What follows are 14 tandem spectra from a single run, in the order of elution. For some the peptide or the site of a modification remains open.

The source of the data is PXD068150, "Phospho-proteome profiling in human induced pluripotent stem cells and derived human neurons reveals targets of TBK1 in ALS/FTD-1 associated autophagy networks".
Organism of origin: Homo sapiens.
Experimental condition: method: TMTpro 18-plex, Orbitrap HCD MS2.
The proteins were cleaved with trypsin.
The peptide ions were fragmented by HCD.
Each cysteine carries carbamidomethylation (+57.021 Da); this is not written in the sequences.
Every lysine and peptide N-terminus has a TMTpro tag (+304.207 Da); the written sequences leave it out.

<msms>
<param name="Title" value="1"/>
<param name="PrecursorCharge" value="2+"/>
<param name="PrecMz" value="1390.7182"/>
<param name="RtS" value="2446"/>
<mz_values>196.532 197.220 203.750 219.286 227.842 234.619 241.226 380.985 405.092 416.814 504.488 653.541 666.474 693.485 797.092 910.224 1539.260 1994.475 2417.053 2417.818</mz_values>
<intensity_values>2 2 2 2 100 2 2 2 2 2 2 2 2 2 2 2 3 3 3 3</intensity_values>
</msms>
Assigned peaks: -
Assignment: unidentified

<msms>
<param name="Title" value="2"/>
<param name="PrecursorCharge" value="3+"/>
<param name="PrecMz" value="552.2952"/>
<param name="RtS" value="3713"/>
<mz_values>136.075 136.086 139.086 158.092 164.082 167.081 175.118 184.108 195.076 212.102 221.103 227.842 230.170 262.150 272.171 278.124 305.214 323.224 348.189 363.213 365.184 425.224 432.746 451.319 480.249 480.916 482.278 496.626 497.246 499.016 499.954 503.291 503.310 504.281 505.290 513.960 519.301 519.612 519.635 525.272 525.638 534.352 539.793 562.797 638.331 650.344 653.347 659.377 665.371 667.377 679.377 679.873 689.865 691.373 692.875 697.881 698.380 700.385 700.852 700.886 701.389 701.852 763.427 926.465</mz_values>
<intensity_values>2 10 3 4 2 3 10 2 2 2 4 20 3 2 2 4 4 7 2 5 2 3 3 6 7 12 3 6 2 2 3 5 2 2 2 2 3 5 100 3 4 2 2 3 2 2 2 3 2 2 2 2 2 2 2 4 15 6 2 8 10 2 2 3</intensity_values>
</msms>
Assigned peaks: -
Assignment: unassigned

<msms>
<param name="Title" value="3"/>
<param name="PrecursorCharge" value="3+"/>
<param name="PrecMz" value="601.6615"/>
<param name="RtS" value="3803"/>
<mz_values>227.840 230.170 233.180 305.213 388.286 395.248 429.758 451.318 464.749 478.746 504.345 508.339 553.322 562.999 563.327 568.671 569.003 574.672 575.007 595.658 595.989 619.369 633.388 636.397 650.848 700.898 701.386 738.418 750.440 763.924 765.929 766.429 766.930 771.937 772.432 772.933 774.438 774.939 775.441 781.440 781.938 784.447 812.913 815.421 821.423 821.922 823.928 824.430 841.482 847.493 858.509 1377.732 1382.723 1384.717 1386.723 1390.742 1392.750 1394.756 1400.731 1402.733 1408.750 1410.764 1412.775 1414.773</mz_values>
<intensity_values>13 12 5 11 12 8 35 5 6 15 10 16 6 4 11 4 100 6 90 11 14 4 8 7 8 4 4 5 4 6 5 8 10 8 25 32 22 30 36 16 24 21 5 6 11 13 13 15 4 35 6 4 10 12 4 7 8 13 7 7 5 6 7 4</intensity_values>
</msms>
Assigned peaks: -
Assignment: no peptide assigned

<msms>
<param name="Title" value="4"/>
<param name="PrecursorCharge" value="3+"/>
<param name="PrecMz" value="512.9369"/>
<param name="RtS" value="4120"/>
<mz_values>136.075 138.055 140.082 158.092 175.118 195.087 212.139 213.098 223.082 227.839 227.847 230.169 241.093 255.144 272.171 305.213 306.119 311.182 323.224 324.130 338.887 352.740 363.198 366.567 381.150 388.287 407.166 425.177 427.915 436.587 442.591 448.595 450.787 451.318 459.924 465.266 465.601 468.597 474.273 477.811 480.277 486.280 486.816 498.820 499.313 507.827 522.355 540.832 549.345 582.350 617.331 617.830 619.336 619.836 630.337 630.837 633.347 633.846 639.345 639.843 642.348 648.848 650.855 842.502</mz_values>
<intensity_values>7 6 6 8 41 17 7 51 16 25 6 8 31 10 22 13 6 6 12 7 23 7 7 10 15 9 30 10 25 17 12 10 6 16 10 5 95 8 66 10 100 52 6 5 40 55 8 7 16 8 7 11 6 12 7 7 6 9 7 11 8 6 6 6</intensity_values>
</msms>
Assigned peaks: -
Assignment: unassigned

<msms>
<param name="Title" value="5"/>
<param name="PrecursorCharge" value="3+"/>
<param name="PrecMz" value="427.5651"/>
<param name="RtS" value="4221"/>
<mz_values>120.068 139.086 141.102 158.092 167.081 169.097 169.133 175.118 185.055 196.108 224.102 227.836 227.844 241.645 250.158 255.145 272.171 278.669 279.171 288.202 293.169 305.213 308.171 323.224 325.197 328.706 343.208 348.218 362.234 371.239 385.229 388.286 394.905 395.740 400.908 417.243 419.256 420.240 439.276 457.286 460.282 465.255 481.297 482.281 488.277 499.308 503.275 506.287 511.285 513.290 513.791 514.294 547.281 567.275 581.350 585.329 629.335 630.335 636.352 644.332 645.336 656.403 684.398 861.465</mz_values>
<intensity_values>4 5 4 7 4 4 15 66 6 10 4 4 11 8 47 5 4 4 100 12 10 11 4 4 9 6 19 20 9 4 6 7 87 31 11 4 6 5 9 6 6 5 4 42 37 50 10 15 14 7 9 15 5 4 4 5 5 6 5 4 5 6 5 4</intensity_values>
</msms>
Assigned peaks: -
Assignment: no peptide assigned

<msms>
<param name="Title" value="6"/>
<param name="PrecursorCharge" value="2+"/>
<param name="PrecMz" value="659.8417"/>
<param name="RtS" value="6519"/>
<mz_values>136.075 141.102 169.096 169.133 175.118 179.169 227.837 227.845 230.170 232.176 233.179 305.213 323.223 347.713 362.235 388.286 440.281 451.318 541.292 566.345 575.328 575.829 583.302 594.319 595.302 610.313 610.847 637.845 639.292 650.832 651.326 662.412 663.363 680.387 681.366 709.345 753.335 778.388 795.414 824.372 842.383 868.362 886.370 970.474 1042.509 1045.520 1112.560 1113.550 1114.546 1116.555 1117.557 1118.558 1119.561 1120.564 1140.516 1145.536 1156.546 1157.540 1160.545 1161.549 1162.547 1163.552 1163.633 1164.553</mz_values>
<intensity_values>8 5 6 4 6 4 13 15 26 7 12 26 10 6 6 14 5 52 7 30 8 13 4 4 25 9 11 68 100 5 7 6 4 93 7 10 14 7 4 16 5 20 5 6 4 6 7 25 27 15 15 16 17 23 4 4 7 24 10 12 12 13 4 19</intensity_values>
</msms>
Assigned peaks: -
Assignment: unassigned

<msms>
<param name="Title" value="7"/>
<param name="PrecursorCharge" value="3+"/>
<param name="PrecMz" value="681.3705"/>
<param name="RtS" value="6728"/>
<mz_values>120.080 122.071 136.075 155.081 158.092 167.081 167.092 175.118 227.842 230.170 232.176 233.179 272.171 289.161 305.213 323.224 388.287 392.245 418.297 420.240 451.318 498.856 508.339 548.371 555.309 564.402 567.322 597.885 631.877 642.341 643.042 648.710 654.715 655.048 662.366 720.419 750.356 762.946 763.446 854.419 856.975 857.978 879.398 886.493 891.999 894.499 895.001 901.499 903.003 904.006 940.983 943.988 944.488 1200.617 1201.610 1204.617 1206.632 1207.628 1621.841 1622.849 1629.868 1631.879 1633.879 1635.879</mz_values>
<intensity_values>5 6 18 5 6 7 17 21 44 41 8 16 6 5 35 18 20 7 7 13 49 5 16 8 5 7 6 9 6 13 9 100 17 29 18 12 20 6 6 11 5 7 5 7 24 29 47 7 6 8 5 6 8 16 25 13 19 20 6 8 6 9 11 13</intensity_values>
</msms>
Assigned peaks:
m/z 451.318: y(1)+ +K
m/z 564.402: y(2)+ +L
m/z 498.856: y(3)++ +K
m/z 1622.849: y(8)+
m/z 420.240: b(1)+ +D
m/z 750.356: b(4)+ +SQD
m/z 879.398: b(5)+ +E
m/z 597.885: y(5)-H3PO4++
m/z 762.946: y(8)-H3PO4++
m/z 392.245: a(1)+
m/z 648.710: precursor-H3PO4+++
m/z 305.213: cleaved tag
m/z 763.446: y(8)-H3PO4++ 13C
Assignment: DSQDES(ph)KLK, fairly confident, 90%
Protein match: Uncharacterized protein C1orf226 (C1orf226, A1L170) | Species: Homo sapiens

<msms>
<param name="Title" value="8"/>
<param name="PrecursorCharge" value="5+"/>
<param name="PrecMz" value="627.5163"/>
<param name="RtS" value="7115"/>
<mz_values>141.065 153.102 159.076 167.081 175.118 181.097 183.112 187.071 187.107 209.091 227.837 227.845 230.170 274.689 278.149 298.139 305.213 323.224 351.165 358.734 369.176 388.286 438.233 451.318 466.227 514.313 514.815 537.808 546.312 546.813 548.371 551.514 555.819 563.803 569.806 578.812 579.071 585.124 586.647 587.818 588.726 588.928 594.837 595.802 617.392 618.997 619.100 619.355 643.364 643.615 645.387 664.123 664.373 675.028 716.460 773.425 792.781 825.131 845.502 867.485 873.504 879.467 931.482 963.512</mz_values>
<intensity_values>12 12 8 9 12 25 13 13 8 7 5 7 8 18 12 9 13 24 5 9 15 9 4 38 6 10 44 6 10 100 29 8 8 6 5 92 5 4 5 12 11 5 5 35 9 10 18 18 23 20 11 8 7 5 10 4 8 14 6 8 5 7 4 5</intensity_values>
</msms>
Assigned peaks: -
Assignment: unassigned

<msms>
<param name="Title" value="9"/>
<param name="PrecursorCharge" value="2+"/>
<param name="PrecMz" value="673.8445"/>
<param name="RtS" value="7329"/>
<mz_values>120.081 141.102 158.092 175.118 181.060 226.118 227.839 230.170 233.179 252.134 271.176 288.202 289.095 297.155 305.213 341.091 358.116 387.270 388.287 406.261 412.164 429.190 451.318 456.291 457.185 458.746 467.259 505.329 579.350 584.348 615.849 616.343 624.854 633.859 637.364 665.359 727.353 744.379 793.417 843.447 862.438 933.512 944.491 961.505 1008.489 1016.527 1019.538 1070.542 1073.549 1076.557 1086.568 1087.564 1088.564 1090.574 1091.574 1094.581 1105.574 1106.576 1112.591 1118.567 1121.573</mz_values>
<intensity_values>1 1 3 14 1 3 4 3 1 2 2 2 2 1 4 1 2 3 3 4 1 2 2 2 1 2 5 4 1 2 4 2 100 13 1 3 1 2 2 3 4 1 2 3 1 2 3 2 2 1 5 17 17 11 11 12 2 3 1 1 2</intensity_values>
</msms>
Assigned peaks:
m/z 175.118: y(1)+ +R
m/z 288.202: y(2)+ +L
m/z 387.270: y(3)+ +V
m/z 406.261: b(1)+ +T
m/z 505.329: b(2)+ +V
m/z 665.359: b(3)+ +C
m/z 793.417: b(4)+ +Q
m/z 158.092: y(1)-NH3+
m/z 271.176: y(2)-NH3+
m/z 456.291: y(4)-H3PO4+
m/z 584.348: y(5)-H3PO4+
m/z 744.379: y(6)-H3PO4+
m/z 843.447: y(7)-H3PO4+
m/z 862.438: b(5)-H3PO4+
m/z 961.505: b(6)-H3PO4+
m/z 637.364: a(3)+
m/z 624.854: precursor-H3PO4++
m/z 289.095: internal CQ
m/z 305.213: cleaved tag
Assignment: TVCQS(ph)VLR, fairly confident, 95%
Protein match: Protein WWC2 (WWC2, Q6AWC2) | Species: Homo sapiens

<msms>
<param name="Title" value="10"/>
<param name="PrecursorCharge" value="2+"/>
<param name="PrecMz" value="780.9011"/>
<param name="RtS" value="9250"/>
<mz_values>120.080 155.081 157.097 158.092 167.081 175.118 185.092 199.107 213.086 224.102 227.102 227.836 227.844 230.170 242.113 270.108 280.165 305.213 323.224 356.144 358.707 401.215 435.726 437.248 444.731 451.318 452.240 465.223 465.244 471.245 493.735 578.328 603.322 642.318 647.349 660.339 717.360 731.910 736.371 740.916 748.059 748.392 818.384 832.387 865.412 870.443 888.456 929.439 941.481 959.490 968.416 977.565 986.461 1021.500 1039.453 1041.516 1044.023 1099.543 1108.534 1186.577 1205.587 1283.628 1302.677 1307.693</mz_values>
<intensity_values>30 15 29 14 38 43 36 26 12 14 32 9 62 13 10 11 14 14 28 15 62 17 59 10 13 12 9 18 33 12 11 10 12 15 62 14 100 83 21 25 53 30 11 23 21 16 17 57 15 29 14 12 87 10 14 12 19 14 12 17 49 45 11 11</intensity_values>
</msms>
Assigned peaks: -
Assignment: not identified

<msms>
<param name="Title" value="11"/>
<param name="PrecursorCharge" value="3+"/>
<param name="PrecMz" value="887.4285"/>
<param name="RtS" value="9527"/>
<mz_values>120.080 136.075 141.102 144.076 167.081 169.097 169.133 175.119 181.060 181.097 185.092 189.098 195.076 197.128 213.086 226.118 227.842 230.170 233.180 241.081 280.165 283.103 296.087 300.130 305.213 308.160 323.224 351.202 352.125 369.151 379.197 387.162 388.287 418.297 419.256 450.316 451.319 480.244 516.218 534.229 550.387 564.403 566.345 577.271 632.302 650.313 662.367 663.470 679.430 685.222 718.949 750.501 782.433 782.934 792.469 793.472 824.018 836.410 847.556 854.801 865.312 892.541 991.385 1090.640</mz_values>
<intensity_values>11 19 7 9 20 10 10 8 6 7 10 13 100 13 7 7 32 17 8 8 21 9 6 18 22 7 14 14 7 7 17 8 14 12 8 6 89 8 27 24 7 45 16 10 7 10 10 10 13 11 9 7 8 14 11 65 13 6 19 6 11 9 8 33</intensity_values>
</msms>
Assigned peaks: -
Assignment: unidentified

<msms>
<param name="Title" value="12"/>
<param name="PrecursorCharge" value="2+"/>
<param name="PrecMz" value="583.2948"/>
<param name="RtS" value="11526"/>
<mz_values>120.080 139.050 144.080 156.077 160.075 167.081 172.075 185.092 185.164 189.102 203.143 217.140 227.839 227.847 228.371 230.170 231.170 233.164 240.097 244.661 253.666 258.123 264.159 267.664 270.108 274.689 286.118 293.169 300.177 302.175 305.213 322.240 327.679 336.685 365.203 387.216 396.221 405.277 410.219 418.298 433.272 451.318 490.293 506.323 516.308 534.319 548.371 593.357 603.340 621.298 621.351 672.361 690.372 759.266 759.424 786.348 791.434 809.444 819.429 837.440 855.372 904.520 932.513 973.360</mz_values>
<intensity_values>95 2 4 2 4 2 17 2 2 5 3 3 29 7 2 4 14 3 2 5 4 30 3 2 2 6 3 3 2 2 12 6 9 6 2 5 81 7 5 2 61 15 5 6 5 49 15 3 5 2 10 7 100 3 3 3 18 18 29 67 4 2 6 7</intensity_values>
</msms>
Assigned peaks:
m/z 231.170: y(2)+ +LV
m/z 433.272: b(1)+ +Q
m/z 534.319: b(2)+ +T
m/z 621.351: b(3)+ +S
m/z 516.308: b(2)-H2O+
m/z 603.340: b(3)-H2O+
m/z 690.372: b(4)-H3PO4+
m/z 837.440: b(5)-H3PO4+
m/z 405.277: a(1)+
m/z 506.323: a(2)+
m/z 593.357: a(3)+
m/z 120.080: imm F
m/z 305.213: cleaved tag
Assignment: QTSS(ph)FLV, tentative, 45%

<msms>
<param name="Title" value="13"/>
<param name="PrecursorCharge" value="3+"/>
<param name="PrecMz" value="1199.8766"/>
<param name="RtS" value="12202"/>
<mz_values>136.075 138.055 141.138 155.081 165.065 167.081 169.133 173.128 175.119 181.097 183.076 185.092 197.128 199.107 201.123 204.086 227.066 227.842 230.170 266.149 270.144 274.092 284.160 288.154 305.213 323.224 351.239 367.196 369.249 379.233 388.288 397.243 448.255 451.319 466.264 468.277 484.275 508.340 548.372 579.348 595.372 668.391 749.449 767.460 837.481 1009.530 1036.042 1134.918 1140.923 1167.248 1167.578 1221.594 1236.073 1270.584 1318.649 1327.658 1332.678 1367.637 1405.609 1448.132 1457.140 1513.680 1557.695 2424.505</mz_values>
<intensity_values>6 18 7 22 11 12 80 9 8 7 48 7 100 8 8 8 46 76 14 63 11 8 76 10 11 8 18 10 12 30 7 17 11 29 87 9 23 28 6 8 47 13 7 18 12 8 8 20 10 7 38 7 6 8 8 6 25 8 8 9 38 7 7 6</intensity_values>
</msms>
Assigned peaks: -
Assignment: not identified

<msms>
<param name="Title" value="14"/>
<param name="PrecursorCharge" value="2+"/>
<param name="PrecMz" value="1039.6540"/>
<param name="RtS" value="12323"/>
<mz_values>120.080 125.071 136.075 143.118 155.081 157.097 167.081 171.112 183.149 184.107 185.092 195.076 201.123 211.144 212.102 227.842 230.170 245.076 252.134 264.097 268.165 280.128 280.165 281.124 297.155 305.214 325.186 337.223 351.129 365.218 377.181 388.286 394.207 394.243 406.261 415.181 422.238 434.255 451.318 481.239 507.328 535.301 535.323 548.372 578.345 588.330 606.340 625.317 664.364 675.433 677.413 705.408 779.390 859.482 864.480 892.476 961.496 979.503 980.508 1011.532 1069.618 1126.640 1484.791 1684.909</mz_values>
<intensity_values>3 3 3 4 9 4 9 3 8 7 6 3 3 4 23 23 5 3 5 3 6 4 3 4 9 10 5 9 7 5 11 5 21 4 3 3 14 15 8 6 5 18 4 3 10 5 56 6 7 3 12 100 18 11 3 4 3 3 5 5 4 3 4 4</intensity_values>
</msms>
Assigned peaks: -
Assignment: no confident match